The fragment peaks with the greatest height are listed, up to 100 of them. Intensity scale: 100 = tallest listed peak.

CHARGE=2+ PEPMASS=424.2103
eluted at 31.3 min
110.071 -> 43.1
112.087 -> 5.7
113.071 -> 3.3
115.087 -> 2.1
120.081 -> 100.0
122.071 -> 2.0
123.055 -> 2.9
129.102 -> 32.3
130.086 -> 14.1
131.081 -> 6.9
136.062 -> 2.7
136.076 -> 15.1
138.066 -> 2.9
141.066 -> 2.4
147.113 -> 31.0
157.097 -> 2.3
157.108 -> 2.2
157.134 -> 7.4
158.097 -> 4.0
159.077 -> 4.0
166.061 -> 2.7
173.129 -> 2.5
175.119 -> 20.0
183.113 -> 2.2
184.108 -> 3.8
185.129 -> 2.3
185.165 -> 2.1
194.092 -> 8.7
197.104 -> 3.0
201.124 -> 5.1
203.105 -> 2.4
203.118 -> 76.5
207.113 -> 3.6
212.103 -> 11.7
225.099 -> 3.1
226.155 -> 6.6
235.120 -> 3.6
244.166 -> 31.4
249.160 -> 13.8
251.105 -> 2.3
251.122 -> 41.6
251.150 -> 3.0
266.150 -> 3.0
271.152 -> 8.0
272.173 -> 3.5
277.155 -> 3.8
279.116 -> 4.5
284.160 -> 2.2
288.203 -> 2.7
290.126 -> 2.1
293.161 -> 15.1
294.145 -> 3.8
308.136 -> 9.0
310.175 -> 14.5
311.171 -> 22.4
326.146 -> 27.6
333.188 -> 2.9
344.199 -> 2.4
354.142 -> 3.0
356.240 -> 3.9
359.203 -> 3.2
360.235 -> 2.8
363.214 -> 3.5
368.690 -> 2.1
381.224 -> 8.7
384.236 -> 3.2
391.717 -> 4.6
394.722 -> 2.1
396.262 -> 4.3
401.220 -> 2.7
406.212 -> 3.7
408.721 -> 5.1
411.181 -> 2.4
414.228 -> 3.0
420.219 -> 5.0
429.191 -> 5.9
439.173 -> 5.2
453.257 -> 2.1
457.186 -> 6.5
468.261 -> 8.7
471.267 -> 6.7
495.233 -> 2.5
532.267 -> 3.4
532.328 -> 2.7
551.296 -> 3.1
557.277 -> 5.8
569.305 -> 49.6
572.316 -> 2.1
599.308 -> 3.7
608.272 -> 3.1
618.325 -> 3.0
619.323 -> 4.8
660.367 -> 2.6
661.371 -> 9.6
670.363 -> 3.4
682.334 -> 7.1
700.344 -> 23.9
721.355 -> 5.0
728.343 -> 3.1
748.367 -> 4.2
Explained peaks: 110.071 [immonium H], 120.081 [immonium F], 129.102 [y1-H2O], 130.086 [y1-NH3], 147.113 [y1], 197.104 [internal SH-CO], 225.099 [internal SH], 226.155 [y2-H2O], 235.120 [internal HP], 244.166 [y2], 251.122 [a2], 279.116 [b2], 308.136 [internal TSH-H2O], 326.146 [internal TSH], 363.214 [y3-H2O], 381.224 [y3], 457.186 [internal MTSH], 468.261 [y4], 551.296 [y5-H2O], 569.305 [y5], 682.334 [y6-H2O], 700.344 [y6]
Hits:
1) FMTSHPK (confidence 99%)
Mods: none; Molecular formula: C38H58N10O10S; Theoretical neutral mass: 846.4058 Da; Protein match: tRNA-2-methylthio-N(6)-dimethylallyladenosine synthase (miaB, A0A857DJH1); Taxon: Dehalobacter restrictus; Precursor neutral mass: 846.406 Da; Order taken from the database: none

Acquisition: Sampled organism(s): Dehalobacter restrictus. The digestion used trypsin. MS/MS on Orbitrap Exploris 480, fragmentation by HCD.